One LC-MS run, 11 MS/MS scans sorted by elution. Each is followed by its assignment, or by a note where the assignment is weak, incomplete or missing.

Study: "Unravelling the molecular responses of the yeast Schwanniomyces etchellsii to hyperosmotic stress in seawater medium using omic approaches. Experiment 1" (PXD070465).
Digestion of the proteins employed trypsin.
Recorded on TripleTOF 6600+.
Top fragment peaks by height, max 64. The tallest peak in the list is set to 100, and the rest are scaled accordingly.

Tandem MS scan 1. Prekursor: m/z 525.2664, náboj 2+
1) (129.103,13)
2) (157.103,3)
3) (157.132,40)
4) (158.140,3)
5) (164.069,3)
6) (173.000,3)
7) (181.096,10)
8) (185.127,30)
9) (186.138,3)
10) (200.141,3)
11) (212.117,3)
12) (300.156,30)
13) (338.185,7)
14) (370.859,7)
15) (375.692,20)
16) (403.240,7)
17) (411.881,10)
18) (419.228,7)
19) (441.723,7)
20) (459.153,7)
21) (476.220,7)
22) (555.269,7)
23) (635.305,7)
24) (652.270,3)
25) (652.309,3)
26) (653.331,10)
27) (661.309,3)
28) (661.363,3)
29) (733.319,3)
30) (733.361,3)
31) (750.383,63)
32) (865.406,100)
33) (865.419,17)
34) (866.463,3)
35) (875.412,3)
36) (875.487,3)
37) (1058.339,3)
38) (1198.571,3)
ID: AIDPSYQQK
Reliability: tentative
Ions assigned:
1) (129.103,13) = y_1-H2O
2) (157.103,3) = unknown
3) (157.132,40) = a_2
4) (158.140,3) = unknown
5) (164.069,3) = unknown
6) (173.000,3) = unknown
7) (181.096,10) = unknown
8) (185.127,30) = b_2
9) (186.138,3) = unknown
10) (200.141,3) = unknown
11) (212.117,3) = unknown
12) (300.156,30) = b_3
13) (338.185,7) = unknown
14) (370.859,7) = unknown
15) (375.692,20) = y_6^2
16) (403.240,7) = unknown
17) (411.881,10) = unknown
18) (419.228,7) = unknown
19) (441.723,7) = unknown
20) (459.153,7) = unknown
21) (476.220,7) = unknown
22) (555.269,7) = unknown
23) (635.305,7) = y_5-H2O
24) (652.270,3) = unknown
25) (652.309,3) = unknown
26) (653.331,10) = y_5
27) (661.309,3) = unknown
28) (661.363,3) = unknown
29) (733.319,3) = unknown
30) (733.361,3) = y_6-NH3
31) (750.383,63) = y_6
32) (865.406,100) = y_7
33) (865.419,17) = unknown
34) (866.463,3) = unknown
35) (875.412,3) = unknown
36) (875.487,3) = unknown
37) (1058.339,3) = unknown
38) (1198.571,3) = unknown

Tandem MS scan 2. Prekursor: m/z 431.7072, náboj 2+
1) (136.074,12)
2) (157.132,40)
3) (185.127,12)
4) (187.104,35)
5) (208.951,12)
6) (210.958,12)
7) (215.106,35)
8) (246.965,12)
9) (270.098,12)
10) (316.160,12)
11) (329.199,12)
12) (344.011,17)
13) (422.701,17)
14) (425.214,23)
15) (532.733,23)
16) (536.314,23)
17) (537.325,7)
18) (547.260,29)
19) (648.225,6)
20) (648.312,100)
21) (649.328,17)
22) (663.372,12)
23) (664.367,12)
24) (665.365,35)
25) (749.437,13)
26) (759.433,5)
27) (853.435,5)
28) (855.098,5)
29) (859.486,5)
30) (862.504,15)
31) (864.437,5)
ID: DVTSMGPR
Reliability: tentative
Ions assigned:
1) (136.074,12) = unknown
2) (157.132,40) = unknown
3) (185.127,12) = unknown
4) (187.104,35) = unknown
5) (208.951,12) = unknown
6) (210.958,12) = unknown
7) (215.106,35) = b_2
8) (246.965,12) = unknown
9) (270.098,12) = unknown
10) (316.160,12) = unknown
11) (329.199,12) = y_3
12) (344.011,17) = unknown
13) (422.701,17) = p-H2O^2
14) (425.214,23) = unknown
15) (532.733,23) = unknown
16) (536.314,23) = unknown
17) (537.325,7) = unknown
18) (547.260,29) = y_5
19) (648.225,6) = unknown
20) (648.312,100) = y_6
21) (649.328,17) = unknown
22) (663.372,12) = unknown
23) (664.367,12) = unknown
24) (665.365,35) = unknown
25) (749.437,13) = unknown
26) (759.433,5) = unknown
27) (853.435,5) = unknown
28) (855.098,5) = unknown
29) (859.486,5) = unknown
30) (862.504,15) = unknown
31) (864.437,5) = unknown

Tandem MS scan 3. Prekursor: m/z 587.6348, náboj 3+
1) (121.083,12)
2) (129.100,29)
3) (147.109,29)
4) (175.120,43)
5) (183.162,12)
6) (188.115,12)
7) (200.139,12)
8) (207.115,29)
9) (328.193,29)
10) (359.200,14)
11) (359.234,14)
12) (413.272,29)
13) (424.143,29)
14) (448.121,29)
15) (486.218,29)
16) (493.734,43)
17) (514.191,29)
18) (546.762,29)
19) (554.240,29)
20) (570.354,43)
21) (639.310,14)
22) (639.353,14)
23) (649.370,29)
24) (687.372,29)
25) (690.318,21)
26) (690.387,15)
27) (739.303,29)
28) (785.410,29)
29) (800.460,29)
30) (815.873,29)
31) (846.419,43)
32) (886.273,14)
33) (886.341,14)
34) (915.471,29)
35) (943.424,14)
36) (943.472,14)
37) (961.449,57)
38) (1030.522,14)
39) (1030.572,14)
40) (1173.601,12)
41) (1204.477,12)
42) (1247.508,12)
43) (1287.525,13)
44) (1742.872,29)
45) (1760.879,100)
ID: RAC[+57.0215]ISVIDDETEKPK
Reliability: fair
Ions assigned:
1) (121.083,12) = unknown
2) (129.100,29) = unknown
3) (147.109,29) = unknown
4) (175.120,43) = unknown
5) (183.162,12) = unknown
6) (188.115,12) = unknown
7) (200.139,12) = unknown
8) (207.115,29) = unknown
9) (328.193,29) = unknown
10) (359.200,14) = unknown
11) (359.234,14) = unknown
12) (413.272,29) = unknown
13) (424.143,29) = unknown
14) (448.121,29) = unknown
15) (486.218,29) = unknown
16) (493.734,43) = unknown
17) (514.191,29) = unknown
18) (546.762,29) = unknown
19) (554.240,29) = unknown
20) (570.354,43) = unknown
21) (639.310,14) = unknown
22) (639.353,14) = unknown
23) (649.370,29) = unknown
24) (687.372,29) = b_6
25) (690.318,21) = unknown
26) (690.387,15) = unknown
27) (739.303,29) = unknown
28) (785.410,29) = unknown
29) (800.460,29) = unknown
30) (815.873,29) = unknown
31) (846.419,43) = y_7
32) (886.273,14) = unknown
33) (886.341,14) = unknown
34) (915.471,29) = b_8
35) (943.424,14) = y_8-H2O
36) (943.472,14) = unknown
37) (961.449,57) = y_8
38) (1030.522,14) = unknown
39) (1030.572,14) = unknown
40) (1173.601,12) = y_10
41) (1204.477,12) = unknown
42) (1247.508,12) = unknown
43) (1287.525,13) = unknown
44) (1742.872,29) = unknown
45) (1760.879,100) = p

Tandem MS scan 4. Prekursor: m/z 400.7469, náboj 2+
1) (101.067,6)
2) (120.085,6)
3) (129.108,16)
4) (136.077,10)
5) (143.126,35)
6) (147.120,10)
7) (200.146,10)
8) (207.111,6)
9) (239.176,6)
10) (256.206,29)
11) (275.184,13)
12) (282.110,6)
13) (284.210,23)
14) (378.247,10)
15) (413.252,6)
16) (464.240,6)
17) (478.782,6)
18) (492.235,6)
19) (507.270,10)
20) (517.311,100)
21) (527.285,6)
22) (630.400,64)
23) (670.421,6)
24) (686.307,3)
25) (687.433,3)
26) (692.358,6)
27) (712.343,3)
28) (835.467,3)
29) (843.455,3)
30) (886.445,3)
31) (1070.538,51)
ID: no peptide assigned

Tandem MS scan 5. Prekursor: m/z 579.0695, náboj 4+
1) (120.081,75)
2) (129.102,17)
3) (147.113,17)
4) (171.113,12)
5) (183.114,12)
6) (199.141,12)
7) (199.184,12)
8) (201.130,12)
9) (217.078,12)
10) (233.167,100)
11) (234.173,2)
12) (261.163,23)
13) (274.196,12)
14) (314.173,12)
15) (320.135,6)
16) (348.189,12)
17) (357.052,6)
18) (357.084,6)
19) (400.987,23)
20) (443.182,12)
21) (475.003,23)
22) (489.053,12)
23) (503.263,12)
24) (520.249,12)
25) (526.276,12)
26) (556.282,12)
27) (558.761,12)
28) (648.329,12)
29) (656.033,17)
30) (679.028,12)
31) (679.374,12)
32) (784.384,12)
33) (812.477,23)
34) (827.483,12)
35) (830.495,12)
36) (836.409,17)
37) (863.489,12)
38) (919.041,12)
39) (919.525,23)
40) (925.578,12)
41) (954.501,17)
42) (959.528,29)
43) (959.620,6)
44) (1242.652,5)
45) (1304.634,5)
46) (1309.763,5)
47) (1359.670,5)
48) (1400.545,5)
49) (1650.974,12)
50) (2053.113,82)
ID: FLSEGEAAKDLQVIHGKFPVK
Reliability: fair
Ions assigned:
1) (120.081,75) = imm(F)
2) (129.102,17) = y_1-H2O
3) (147.113,17) = y_1
4) (171.113,12) = unknown
5) (183.114,12) = unknown
6) (199.141,12) = unknown
7) (199.184,12) = unknown
8) (201.130,12) = unknown
9) (217.078,12) = unknown
10) (233.167,100) = a_2
11) (234.173,2) = unknown
12) (261.163,23) = b_2
13) (274.196,12) = unknown
14) (314.173,12) = unknown
15) (320.135,6) = unknown
16) (348.189,12) = b_3
17) (357.052,6) = unknown
18) (357.084,6) = unknown
19) (400.987,23) = unknown
20) (443.182,12) = unknown
21) (475.003,23) = unknown
22) (489.053,12) = unknown
23) (503.263,12) = unknown
24) (520.249,12) = unknown
25) (526.276,12) = unknown
26) (556.282,12) = unknown
27) (558.761,12) = unknown
28) (648.329,12) = unknown
29) (656.033,17) = y_18^3
30) (679.028,12) = unknown
31) (679.374,12) = unknown
32) (784.384,12) = unknown
33) (812.477,23) = y_7
34) (827.483,12) = unknown
35) (830.495,12) = unknown
36) (836.409,17) = unknown
37) (863.489,12) = unknown
38) (919.041,12) = unknown
39) (919.525,23) = unknown
40) (925.578,12) = y_8
41) (954.501,17) = unknown
42) (959.528,29) = unknown
43) (959.620,6) = unknown
44) (1242.652,5) = unknown
45) (1304.634,5) = unknown
46) (1309.763,5) = unknown
47) (1359.670,5) = unknown
48) (1400.545,5) = unknown
49) (1650.974,12) = y_15
50) (2053.113,82) = y_19

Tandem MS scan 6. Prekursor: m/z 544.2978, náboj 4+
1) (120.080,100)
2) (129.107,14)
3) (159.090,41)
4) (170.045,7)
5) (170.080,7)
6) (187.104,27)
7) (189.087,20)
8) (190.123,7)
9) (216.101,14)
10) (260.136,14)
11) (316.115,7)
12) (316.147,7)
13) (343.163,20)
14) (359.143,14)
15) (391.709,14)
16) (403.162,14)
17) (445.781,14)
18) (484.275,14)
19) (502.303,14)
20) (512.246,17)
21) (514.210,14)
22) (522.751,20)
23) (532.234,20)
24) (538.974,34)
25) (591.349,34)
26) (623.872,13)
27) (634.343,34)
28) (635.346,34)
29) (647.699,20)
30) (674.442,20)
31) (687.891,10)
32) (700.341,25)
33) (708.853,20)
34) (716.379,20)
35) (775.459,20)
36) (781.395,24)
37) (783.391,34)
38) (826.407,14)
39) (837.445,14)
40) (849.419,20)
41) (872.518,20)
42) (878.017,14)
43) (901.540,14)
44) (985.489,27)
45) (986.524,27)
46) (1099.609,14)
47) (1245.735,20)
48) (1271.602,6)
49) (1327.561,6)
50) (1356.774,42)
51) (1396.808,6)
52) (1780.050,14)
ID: not identified

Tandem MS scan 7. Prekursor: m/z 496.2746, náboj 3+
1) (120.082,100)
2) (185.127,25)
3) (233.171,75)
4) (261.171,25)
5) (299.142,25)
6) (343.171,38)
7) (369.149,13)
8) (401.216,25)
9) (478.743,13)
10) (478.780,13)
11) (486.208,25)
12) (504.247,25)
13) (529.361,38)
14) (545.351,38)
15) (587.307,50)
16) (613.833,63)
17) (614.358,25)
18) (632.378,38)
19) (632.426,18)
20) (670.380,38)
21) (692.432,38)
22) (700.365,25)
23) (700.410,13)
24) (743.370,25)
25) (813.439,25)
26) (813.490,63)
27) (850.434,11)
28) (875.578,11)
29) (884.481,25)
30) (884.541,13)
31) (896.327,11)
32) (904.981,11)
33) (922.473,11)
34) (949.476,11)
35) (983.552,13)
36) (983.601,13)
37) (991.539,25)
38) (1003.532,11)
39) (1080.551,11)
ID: FLNEVAILAHTMK
Reliability: speculative
Ions assigned:
1) (120.082,100) = imm(F)
2) (185.127,25) = unknown
3) (233.171,75) = unknown
4) (261.171,25) = unknown
5) (299.142,25) = unknown
6) (343.171,38) = unknown
7) (369.149,13) = unknown
8) (401.216,25) = unknown
9) (478.743,13) = unknown
10) (478.780,13) = unknown
11) (486.208,25) = unknown
12) (504.247,25) = b_4
13) (529.361,38) = unknown
14) (545.351,38) = unknown
15) (587.307,50) = y_5
16) (613.833,63) = y_11^2
17) (614.358,25) = unknown
18) (632.378,38) = unknown
19) (632.426,18) = unknown
20) (670.380,38) = y_12^2
21) (692.432,38) = unknown
22) (700.365,25) = unknown
23) (700.410,13) = unknown
24) (743.370,25) = unknown
25) (813.439,25) = unknown
26) (813.490,63) = unknown
27) (850.434,11) = unknown
28) (875.578,11) = unknown
29) (884.481,25) = unknown
30) (884.541,13) = unknown
31) (896.327,11) = unknown
32) (904.981,11) = unknown
33) (922.473,11) = unknown
34) (949.476,11) = unknown
35) (983.552,13) = y_9
36) (983.601,13) = unknown
37) (991.539,25) = unknown
38) (1003.532,11) = unknown
39) (1080.551,11) = unknown

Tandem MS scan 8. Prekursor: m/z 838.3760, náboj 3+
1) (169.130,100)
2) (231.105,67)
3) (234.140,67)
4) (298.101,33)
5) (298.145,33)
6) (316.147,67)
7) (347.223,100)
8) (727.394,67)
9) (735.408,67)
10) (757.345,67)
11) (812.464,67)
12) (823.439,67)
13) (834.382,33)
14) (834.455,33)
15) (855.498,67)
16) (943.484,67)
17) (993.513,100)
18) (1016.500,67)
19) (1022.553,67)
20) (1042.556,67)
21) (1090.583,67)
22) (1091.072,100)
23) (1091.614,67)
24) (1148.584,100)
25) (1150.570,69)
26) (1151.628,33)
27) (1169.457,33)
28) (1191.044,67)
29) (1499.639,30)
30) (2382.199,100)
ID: not identified

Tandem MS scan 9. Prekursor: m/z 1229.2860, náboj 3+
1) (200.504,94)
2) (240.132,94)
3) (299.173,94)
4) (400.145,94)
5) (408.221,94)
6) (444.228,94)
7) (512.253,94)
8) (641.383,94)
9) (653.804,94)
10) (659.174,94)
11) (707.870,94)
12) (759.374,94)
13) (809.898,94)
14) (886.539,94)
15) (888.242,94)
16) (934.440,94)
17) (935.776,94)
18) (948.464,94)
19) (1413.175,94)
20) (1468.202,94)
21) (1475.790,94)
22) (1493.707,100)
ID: unknown

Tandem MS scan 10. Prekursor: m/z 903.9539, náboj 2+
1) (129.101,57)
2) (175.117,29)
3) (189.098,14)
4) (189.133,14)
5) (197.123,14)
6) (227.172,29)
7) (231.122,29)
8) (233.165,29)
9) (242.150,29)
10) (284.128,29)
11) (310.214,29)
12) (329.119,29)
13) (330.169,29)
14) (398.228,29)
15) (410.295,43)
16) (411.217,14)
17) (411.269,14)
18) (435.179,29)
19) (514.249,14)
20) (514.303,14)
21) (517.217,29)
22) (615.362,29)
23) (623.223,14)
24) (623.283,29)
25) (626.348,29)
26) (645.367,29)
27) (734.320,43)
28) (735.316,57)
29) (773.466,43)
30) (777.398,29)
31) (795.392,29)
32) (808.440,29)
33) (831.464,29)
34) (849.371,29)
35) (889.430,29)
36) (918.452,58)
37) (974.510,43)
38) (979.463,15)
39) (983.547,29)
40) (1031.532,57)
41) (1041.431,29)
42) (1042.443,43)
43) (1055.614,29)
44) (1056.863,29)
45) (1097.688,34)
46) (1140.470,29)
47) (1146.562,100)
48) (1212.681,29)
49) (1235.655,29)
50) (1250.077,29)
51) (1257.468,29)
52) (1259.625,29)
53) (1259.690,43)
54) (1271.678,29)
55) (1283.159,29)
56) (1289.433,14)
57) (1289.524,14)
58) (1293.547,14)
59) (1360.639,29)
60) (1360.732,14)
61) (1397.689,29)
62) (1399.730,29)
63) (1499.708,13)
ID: IFGETLDIAIGNC[+57.0215]LDR
Reliability: good
Ions assigned:
1) (129.101,57) = unknown
2) (175.117,29) = y_1
3) (189.098,14) = unknown
4) (189.133,14) = unknown
5) (197.123,14) = unknown
6) (227.172,29) = unknown
7) (231.122,29) = unknown
8) (233.165,29) = a_2
9) (242.150,29) = unknown
10) (284.128,29) = unknown
11) (310.214,29) = unknown
12) (329.119,29) = unknown
13) (330.169,29) = unknown
14) (398.228,29) = unknown
15) (410.295,43) = unknown
16) (411.217,14) = unknown
17) (411.269,14) = unknown
18) (435.179,29) = unknown
19) (514.249,14) = unknown
20) (514.303,14) = unknown
21) (517.217,29) = unknown
22) (615.362,29) = unknown
23) (623.223,14) = unknown
24) (623.283,29) = unknown
25) (626.348,29) = unknown
26) (645.367,29) = unknown
27) (734.320,43) = y_6
28) (735.316,57) = unknown
29) (773.466,43) = unknown
30) (777.398,29) = unknown
31) (795.392,29) = unknown
32) (808.440,29) = unknown
33) (831.464,29) = unknown
34) (849.371,29) = unknown
35) (889.430,29) = unknown
36) (918.452,58) = y_8
37) (974.510,43) = unknown
38) (979.463,15) = unknown
39) (983.547,29) = unknown
40) (1031.532,57) = y_9
41) (1041.431,29) = unknown
42) (1042.443,43) = unknown
43) (1055.614,29) = unknown
44) (1056.863,29) = unknown
45) (1097.688,34) = unknown
46) (1140.470,29) = unknown
47) (1146.562,100) = y_10
48) (1212.681,29) = unknown
49) (1235.655,29) = unknown
50) (1250.077,29) = unknown
51) (1257.468,29) = unknown
52) (1259.625,29) = y_11
53) (1259.690,43) = unknown
54) (1271.678,29) = unknown
55) (1283.159,29) = unknown
56) (1289.433,14) = unknown
57) (1289.524,14) = unknown
58) (1293.547,14) = unknown
59) (1360.639,29) = unknown
60) (1360.732,14) = unknown
61) (1397.689,29) = unknown
62) (1399.730,29) = unknown
63) (1499.708,13) = unknown

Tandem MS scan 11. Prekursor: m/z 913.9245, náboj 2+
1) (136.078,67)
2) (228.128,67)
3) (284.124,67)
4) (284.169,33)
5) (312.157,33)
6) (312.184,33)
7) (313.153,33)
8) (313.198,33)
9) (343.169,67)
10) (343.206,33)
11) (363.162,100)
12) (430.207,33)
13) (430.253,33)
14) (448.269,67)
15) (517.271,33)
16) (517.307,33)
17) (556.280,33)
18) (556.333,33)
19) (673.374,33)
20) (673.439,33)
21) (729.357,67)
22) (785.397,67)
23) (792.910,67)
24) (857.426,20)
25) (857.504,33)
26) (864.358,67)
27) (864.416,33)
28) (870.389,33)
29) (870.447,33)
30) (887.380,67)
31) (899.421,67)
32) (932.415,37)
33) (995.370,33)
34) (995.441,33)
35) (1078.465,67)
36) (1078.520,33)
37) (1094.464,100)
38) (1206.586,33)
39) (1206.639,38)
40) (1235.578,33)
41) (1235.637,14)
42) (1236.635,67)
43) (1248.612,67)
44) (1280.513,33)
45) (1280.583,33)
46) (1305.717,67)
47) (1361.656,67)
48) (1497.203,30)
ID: GSFALAWVMDQTSEER
Reliability: speculative
Ions assigned:
1) (136.078,67) = unknown
2) (228.128,67) = unknown
3) (284.124,67) = unknown
4) (284.169,33) = unknown
5) (312.157,33) = unknown
6) (312.184,33) = unknown
7) (313.153,33) = unknown
8) (313.198,33) = unknown
9) (343.169,67) = unknown
10) (343.206,33) = unknown
11) (363.162,100) = b_4
12) (430.207,33) = unknown
13) (430.253,33) = unknown
14) (448.269,67) = unknown
15) (517.271,33) = unknown
16) (517.307,33) = unknown
17) (556.280,33) = unknown
18) (556.333,33) = unknown
19) (673.374,33) = unknown
20) (673.439,33) = unknown
21) (729.357,67) = unknown
22) (785.397,67) = unknown
23) (792.910,67) = unknown
24) (857.426,20) = unknown
25) (857.504,33) = unknown
26) (864.358,67) = y_7
27) (864.416,33) = unknown
28) (870.389,33) = unknown
29) (870.447,33) = unknown
30) (887.380,67) = unknown
31) (899.421,67) = unknown
32) (932.415,37) = unknown
33) (995.370,33) = unknown
34) (995.441,33) = unknown
35) (1078.465,67) = unknown
36) (1078.520,33) = b_10
37) (1094.464,100) = y_9
38) (1206.586,33) = unknown
39) (1206.639,38) = unknown
40) (1235.578,33) = unknown
41) (1235.637,14) = unknown
42) (1236.635,67) = unknown
43) (1248.612,67) = unknown
44) (1280.513,33) = unknown
45) (1280.583,33) = unknown
46) (1305.717,67) = unknown
47) (1361.656,67) = unknown
48) (1497.203,30) = unknown